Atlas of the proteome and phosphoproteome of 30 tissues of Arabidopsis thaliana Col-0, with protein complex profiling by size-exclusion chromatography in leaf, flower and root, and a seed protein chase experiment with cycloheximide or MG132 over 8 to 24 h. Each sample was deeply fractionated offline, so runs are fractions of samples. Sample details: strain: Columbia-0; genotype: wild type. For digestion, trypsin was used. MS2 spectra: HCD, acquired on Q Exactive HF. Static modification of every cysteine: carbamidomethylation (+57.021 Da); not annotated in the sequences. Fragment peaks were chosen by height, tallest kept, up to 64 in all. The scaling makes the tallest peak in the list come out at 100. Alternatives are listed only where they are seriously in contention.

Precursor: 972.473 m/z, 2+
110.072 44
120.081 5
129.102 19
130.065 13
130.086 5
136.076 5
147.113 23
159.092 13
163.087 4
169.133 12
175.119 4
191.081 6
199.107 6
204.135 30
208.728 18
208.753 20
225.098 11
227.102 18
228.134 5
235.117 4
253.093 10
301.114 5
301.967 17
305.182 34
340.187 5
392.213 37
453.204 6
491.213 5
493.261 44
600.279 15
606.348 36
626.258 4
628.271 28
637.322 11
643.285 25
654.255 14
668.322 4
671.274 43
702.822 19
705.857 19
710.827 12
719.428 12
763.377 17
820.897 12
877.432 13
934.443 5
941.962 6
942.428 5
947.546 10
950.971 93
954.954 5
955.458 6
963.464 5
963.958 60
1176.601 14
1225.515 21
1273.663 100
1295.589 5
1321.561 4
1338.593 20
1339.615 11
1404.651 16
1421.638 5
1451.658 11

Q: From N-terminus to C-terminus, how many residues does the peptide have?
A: Its length is 18 residues.

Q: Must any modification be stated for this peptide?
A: Yes: carbamylation on the N-terminus.

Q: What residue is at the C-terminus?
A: Lysine, written K.

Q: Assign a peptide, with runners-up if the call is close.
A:
  [Carbamyl]-FLDDHPGGDEVILTSTGK: probable

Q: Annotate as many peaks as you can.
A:
imm H	110.072
imm F	120.081
y1-H2O	129.102
y1-NH3	130.086
y1	147.113
a1	163.087
b1	191.081
y2	204.135
int DH-CO	225.098
int HP	235.117
int DH	253.093
y3	305.182
y4	392.213
y5	493.261
y6	606.348
a5	643.285
b5	671.274
y14++	705.857
y7	719.428
y15++	763.377
y16++	820.897
y17++	877.432
y9	947.546
precursor-H2O++	963.464
precursor-NH3++	963.958
y12	1176.601
b11	1225.515
y13	1273.663
b12	1338.593
b13	1451.658

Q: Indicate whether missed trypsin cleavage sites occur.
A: The peptide contains none.

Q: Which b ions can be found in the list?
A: b1, b5, b11, b12 and b13.

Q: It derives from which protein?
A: Cytochrome B5 isoform D (CYTB5-D, Q9ZWT2), residues 36 to 53.